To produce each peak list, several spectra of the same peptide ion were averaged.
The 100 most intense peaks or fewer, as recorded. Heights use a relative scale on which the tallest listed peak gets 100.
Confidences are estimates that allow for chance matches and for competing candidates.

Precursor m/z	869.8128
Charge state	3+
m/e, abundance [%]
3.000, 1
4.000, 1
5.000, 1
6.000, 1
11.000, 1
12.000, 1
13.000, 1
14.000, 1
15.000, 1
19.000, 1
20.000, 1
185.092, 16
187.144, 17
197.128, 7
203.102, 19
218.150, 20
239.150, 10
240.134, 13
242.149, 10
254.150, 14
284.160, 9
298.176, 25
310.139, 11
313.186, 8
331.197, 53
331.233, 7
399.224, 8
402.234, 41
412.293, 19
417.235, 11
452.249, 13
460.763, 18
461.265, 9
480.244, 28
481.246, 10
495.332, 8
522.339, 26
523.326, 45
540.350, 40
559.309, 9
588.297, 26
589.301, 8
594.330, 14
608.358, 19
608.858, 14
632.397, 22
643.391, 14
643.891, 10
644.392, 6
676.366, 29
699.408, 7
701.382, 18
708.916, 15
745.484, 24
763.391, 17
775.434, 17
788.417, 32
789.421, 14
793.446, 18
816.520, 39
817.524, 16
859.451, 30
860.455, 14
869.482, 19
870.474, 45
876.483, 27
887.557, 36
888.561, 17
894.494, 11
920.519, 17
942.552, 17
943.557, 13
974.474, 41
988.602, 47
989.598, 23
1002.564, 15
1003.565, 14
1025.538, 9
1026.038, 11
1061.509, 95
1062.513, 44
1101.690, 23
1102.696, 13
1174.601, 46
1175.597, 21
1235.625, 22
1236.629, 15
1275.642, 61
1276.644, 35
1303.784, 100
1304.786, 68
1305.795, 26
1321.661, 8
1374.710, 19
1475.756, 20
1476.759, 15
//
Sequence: QKVALPPDAVLTVTLSDASLADAPSK
Confidence: high, 99%
Elemental formula: C115H195N29O39
Monoisotopic mass: 2606.4167 Da
Matched intensity: 52%
Backbone bonds with an ion: 14 of 25
Protein: Uncharacterized lipoprotein YbaY (ybaY, P77717)
Residues: 58-83
Order taken from the database: Q1-L5, P6-A9, V10-L11, A21-D22, P24-K26
Ions assigned:
internal-PS 185.092
b2-H2O 239.150
b2-NH3 240.134
internal-PPD 310.139
y3-H2O 313.186
y3 331.197
internal-DAVL 399.224
y4 402.234
internal-KVAL 412.293
b9-NH3++ 452.249
b9++ 460.763
b9++ iso1 461.265
internal-PPDAV 480.244
internal-PPDAV iso1 481.246
b5-H2O 522.339
b5-NH3 523.326
b5 540.350
y6 588.297
y6 iso1 589.301
b12-H2O++ 608.358
b12-H2O++ iso1 608.858
y7 701.382
y8 788.417
y8 iso1 789.421
y9 859.451
y9 iso1 860.455
b9 920.519
y10 974.474
b10-NH3 1002.564
b10-NH3 iso1 1003.565
y21-H2O++ 1025.538
y21-H2O++ iso1 1026.038
y11 1061.509
y11 iso1 1062.513
y12 1174.601
y12 iso1 1175.597
y13 1275.642
y13 iso1 1276.644
y14 1374.710
y15 1475.756
y15 iso1 1476.759

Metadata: Origin (species): Escherichia coli. Fragmentation used: HCD.